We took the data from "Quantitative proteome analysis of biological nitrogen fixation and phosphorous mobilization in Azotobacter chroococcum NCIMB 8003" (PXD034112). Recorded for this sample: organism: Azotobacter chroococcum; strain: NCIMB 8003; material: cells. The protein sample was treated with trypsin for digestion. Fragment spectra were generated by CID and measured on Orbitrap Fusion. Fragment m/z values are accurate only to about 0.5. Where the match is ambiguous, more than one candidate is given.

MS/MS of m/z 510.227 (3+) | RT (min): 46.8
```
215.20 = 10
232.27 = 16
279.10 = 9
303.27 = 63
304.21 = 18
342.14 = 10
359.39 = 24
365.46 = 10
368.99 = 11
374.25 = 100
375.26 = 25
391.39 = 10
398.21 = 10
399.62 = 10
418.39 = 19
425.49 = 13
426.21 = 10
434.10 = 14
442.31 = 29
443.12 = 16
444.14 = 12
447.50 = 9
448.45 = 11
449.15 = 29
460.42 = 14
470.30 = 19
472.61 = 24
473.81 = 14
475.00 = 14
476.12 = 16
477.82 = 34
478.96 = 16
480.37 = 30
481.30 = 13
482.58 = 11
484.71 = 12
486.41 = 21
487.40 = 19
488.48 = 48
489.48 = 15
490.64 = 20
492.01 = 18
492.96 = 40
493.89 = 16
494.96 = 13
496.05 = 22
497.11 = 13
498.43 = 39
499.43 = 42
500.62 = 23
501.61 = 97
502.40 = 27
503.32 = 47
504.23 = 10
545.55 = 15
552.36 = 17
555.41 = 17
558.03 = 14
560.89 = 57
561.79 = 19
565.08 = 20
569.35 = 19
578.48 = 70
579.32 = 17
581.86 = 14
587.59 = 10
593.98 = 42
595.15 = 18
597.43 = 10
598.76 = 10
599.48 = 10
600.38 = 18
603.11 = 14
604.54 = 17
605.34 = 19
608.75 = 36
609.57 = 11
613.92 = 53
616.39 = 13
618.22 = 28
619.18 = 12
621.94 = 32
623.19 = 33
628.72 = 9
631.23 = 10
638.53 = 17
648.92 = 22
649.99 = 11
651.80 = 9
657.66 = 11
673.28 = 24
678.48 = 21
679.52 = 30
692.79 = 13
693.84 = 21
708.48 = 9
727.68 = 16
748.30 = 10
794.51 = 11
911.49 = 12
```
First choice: SGGFHFDYDEAAGR (99%)
Mods: none
Molecular formula: C67H89N19O23
Order not fixed by the main ion series: S1-G2, G3-D7, G13-R14
Interpreted peaks:
374.25 y4
578.48 b10^2
303.27 y3
613.92 b11^2
503.32 y5
618.22 y6
375.26 y4 isotope
232.27 y2
692.79 y12^2
911.49 b8
619.18 y6 isotope
504.23 y5 isotope
391.39 y7^2
748.30 b7